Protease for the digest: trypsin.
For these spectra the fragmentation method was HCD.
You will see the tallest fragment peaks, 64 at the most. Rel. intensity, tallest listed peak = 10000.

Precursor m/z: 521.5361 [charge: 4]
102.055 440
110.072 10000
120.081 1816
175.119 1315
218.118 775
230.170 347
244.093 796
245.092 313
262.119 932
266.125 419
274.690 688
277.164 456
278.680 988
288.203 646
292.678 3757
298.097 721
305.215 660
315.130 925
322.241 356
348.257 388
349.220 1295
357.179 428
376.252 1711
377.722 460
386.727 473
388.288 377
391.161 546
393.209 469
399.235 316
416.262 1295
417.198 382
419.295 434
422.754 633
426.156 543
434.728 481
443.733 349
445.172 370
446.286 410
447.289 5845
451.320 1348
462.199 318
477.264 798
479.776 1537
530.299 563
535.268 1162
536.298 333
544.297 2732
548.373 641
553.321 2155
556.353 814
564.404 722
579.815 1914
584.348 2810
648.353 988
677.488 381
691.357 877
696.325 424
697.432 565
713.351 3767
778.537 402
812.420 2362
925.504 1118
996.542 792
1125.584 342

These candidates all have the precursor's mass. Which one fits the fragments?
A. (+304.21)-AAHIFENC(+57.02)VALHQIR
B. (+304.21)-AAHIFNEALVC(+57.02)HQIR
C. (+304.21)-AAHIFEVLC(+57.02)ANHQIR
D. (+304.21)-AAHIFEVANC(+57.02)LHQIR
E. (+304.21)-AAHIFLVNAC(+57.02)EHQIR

Answer: B

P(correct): 99%
Peak identities: 110.072 immonium H | 447.289 b2 | 713.351 y5 | 292.678 b3(2+) | 584.348 b3 | 544.297 b7(2+) | 812.420 y6 | 553.321 y4 | 579.815 b8(2+) | 120.081 immonium F | 376.252 b1 | 479.776 b6(2+) | 175.119 y1 | 349.220 b4(2+) | 416.262 y3 | 925.504 y7 | 262.119 internal FN | 315.130 internal NEA | 556.353 a3 | 244.093 internal NE | 996.542 y8 | 298.097 internal C(+57.02)H | 305.215 cleaved tag | 288.203 y2 | 422.754 b5(2+) | 697.432 b4 | 391.161 internal FNE | 426.156 internal C(+57.02)HQ | 277.164 y4(2+) | 102.055 immonium E | 419.295 a2 | 357.179 y5(2+) | 696.325 y5-NH3 | 266.125 internal HQ | 348.257 a1 | 1125.584 y9 | 536.298 y4-NH3 | 462.199 internal FNEA | 399.235 y3-NH3